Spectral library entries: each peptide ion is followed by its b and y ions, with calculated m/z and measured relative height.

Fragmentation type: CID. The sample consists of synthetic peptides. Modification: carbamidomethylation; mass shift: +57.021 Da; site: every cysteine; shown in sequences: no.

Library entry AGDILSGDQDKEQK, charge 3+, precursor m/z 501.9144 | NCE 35
147.113 1 [y1]
244.093 12 [b3]
275.171 2 [y2]
324.172 1 [y5++]
357.177 12 [b4]
388.201 3 [y6++]
404.214 2 [y3]
445.714 3 [y7++]
470.261 16 [b5]
474.225 18 [y8++]
517.741 48 [y9++]
532.309 2 [y4]
550.765 1 [b11++]
557.293 5 [b6]
574.283 100 [y10++]
614.314 5 [b7]
615.286 3 [b12++]
630.825 21 [y11++]
647.336 1 [y5]
679.315 2 [b13++]
688.339 40 [y12++]
716.849 20 [y13++]
729.341 1 [b8]
775.394 3 [y6]
857.400 3 [b9]
890.421 1 [y7]
1034.475 1 [y9]

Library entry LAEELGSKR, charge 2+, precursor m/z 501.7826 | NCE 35
175.119 12 [y1]
185.128 24 [b2]
224.137 1 [y4++]
280.679 2 [y5++]
303.214 4 [y2]
314.171 10 [b3]
345.201 5 [y6++]
390.246 14 [y3]
409.722 54 [y7++]
414.727 1 [b8++]
443.214 27 [b4]
445.241 73 [y8++]
447.267 100 [y4]
556.298 11 [b5]
560.352 60 [y5]
613.319 3 [b6]
689.394 58 [y6]
700.351 3 [b7]
818.437 61 [y7]
828.446 4 [b8]
889.474 12 [y8]

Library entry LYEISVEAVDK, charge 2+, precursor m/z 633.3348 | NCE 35
262.140 6 [y2]
277.155 30 [b2]
281.148 1 [y5++]
330.682 1 [y6++]
361.208 4 [y3]
374.198 1 [y7++]
406.197 36 [b3]
432.245 12 [y4]
495.261 2 [y9++]
519.281 23 [b4]
561.288 21 [y5]
576.793 4 [y10++]
606.313 9 [b5]
660.356 23 [y6]
705.382 5 [b6]
747.388 82 [y7]
834.424 5 [b7]
860.472 57 [y8]
905.461 3 [b8]
989.515 100 [y9]
1004.530 7 [b9]
1119.557 3 [b10]
1152.578 5 [y10]

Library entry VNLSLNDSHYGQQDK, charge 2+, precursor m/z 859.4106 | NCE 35
262.140 6 [y2]
327.203 7 [b3]
390.198 9 [y3]
414.235 6 [b4]
438.204 1 [y7++]
481.720 2 [y8++]
518.257 4 [y4]
527.319 7 [b5]
539.233 4 [y9++]
572.275 1 [b10++]
575.278 49 [y5]
596.255 5 [y10++]
641.362 4 [b6]
652.797 7 [y11++]
664.815 1 [b12++]
696.313 42 [y12++]
738.342 67 [y6]
752.855 100 [y13++]
756.389 19 [b7]
786.358 8 [b14++]
809.876 10 [y14++]
843.421 12 [b8]
875.401 21 [y7]
962.433 67 [y8]
980.480 24 [b9]
1077.460 28 [y9]
1143.543 40 [b10]
1191.503 60 [y10]
1200.564 11 [b11]
1304.587 25 [y11]
1328.623 26 [b12]
1391.619 34 [y12]
1456.682 18 [b13]
1504.703 2 [y13]
1571.708 13 [b14]
1618.746 1 [y14]